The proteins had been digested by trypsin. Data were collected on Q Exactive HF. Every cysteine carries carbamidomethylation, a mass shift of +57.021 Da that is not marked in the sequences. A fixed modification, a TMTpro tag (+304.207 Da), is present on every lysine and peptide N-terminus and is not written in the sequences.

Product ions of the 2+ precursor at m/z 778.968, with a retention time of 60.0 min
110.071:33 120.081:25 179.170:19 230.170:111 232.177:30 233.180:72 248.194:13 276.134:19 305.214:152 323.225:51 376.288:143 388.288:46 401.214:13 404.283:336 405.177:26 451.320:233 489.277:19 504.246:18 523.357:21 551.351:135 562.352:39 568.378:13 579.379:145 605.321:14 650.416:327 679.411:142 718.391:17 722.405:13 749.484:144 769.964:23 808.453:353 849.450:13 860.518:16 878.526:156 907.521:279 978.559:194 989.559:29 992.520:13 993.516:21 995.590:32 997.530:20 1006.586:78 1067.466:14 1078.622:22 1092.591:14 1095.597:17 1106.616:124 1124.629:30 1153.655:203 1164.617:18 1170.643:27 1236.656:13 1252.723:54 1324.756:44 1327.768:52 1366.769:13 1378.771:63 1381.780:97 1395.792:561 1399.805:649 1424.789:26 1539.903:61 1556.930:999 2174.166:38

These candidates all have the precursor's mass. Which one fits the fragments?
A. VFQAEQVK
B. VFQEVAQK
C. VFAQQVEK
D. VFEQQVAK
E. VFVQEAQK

B (VFQEVAQK). b and y ions matched: 8 for A, 14 for B, 6 for C, 8 for D and 10 for E.

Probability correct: 99%
Ion assignments: 451.32: y(1), 579.38: y(2), 650.42: y(3), 749.48: y(4), 878.53: y(5), 1006.59: y(6), 1153.66: y(7), 404.28: b(1), 551.35: b(2), 679.41: b(3), 808.45: b(4), 907.52: b(5), 978.56: b(6), 1106.62: b(7), 562.35: y(2)-NH3, 860.52: y(5)-H2O, 989.56: y(6)-NH3, 376.29: a(1), 523.36: a(2), 1078.62: a(7), 769.96: precursor-H2O++, 1556.93: precursor, 276.13: FQ internal, 405.18: FQE internal, 504.25: FQEV internal, 120.08: imm. F, 305.21: intact tag